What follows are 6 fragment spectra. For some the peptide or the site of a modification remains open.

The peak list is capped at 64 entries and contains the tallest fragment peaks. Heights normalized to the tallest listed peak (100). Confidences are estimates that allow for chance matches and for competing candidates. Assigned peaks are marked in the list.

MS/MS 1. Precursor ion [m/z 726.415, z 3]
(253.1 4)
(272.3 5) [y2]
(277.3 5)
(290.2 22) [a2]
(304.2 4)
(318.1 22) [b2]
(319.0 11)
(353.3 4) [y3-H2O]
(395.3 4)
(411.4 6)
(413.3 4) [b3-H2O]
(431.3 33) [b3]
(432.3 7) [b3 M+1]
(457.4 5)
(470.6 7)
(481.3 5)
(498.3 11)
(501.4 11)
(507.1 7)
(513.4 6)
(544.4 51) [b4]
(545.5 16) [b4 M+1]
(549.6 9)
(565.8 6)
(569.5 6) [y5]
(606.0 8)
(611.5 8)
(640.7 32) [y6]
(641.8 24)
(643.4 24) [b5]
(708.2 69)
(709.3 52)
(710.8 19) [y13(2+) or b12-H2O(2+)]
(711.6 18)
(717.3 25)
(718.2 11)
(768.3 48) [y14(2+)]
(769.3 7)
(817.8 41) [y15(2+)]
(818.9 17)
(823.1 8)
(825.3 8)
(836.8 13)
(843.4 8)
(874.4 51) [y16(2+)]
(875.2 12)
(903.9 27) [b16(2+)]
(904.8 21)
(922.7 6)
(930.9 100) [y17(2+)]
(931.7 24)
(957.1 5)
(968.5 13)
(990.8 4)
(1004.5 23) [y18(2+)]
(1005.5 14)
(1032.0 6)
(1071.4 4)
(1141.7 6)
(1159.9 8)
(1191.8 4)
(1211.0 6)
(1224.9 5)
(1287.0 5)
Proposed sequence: [Carbamidomethyl]-IFLLVNPEDDKPVAVVVPR (prob. 85%); alternatively another sequence or form (prob. 15%)
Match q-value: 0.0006
Order not shown by the fragments: N6-V13, P18-R19

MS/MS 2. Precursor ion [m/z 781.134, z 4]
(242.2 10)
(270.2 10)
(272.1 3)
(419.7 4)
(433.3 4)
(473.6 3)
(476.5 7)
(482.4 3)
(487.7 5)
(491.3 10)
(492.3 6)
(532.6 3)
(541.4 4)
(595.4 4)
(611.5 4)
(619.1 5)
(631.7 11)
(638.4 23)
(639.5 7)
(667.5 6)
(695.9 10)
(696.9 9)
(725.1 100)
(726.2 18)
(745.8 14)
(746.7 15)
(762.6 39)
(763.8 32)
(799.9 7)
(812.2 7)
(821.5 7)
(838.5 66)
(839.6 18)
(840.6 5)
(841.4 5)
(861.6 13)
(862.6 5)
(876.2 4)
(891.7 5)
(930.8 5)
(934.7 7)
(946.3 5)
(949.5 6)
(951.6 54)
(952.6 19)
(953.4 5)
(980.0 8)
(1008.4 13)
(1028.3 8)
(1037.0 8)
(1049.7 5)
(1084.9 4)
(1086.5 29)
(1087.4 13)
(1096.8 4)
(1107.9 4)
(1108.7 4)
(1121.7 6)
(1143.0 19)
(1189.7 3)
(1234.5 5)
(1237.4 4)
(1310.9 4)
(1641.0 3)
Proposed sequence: not identified

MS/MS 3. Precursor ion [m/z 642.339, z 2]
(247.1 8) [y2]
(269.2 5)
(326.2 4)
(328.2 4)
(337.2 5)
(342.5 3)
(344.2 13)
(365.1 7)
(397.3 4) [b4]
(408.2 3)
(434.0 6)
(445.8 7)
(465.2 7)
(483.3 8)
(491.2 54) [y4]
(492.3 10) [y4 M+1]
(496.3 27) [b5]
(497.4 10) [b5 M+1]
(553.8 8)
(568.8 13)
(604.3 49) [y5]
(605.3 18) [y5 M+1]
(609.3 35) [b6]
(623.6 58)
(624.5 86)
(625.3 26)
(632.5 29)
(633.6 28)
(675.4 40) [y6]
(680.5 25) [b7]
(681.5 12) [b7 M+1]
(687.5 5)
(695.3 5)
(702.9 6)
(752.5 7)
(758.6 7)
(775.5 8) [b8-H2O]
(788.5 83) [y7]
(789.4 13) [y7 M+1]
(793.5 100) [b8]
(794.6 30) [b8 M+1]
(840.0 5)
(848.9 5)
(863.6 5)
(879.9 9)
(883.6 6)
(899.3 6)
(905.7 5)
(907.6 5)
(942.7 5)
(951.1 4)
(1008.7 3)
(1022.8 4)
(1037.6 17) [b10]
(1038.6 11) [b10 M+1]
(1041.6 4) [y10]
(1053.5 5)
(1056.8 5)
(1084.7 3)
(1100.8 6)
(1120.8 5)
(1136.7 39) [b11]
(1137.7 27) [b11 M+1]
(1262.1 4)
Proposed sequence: ELPGVLALDEVE (prob. 98%)
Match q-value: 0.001
Termini: one end was not made by the enzyme
Order not shown by the fragments: E1-L2, P3-G4, D9-E10

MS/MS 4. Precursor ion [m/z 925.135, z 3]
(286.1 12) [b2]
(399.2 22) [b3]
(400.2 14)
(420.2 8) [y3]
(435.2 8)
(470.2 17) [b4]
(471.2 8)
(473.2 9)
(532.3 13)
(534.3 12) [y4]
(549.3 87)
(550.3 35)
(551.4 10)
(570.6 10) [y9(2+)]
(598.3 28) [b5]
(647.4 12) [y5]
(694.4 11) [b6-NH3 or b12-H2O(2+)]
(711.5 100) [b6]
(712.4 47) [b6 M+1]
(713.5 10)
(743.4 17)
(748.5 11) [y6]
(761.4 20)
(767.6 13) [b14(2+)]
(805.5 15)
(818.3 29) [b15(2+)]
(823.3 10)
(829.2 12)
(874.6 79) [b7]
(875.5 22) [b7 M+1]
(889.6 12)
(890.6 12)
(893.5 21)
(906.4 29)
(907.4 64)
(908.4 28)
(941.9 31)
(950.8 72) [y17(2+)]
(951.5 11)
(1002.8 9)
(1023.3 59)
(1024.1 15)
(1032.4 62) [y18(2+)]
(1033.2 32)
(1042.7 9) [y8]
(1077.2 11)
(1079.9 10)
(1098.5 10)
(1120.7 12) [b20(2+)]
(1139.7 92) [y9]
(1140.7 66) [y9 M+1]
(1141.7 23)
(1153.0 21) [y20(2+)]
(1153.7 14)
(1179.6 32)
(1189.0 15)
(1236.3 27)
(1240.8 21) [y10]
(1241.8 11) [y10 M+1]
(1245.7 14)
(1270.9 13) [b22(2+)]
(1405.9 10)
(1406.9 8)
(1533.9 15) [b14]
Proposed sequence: [Carbamidomethyl]-DLLAQLYPSFAEGATPFFTLNWSK (prob. 65%); alternatively D[Carbamidomethyl]LLAQLYPSFAEGATPFFTLNWSK (prob. 5%); alternatively another sequence or form (prob. 30%)
The doubt is over which residue is modified.

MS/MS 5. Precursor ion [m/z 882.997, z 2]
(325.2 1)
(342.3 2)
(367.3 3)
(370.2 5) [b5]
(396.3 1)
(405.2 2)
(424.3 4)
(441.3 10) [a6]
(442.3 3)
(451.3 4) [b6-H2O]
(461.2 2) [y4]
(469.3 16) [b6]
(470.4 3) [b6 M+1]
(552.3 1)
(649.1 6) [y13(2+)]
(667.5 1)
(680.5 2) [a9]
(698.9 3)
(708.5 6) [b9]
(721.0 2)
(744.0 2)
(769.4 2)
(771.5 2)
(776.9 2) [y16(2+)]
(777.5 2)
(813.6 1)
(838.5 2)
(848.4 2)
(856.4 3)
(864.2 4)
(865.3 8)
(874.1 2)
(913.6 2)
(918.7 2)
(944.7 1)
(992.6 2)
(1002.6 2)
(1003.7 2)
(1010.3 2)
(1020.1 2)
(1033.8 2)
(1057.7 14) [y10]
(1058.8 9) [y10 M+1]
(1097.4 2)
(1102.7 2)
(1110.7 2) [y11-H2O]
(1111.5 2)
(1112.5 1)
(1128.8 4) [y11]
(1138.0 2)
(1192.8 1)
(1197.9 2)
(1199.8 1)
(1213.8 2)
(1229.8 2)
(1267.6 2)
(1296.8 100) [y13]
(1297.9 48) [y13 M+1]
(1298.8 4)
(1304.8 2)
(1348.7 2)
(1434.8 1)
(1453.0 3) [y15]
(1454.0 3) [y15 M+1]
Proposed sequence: VGGVGVPAAPS[Formyl]ITAVTVNK (prob. 70%); alternatively VGGVGVPAAPSIT[Formyl]AVTVNK (prob. 15%); alternatively another sequence or form (prob. 15%)
The doubt is over which residue is modified.

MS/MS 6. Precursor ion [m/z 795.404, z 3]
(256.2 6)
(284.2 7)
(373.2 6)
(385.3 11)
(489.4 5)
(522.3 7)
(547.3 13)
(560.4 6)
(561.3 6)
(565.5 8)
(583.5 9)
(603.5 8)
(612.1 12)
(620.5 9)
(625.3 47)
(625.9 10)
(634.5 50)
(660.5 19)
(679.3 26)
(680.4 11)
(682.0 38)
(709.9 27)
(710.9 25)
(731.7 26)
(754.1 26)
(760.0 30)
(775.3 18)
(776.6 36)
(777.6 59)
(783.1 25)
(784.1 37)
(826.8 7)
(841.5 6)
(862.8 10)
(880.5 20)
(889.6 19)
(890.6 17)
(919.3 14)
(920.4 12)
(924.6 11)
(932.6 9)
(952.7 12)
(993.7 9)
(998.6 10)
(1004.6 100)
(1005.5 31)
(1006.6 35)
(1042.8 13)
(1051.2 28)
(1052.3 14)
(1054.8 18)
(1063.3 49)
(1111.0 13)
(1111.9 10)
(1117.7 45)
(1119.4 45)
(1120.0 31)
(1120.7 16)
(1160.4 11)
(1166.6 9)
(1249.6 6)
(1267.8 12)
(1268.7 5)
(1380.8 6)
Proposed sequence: no reliable match

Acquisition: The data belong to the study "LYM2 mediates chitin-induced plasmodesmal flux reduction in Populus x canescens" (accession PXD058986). Biological source: Populus tremula x Populus alba. Digestion enzyme: trypsin. The peptides were measured on LTQ Orbitrap Velos. Fragment m/z values are accurate only to about 0.5.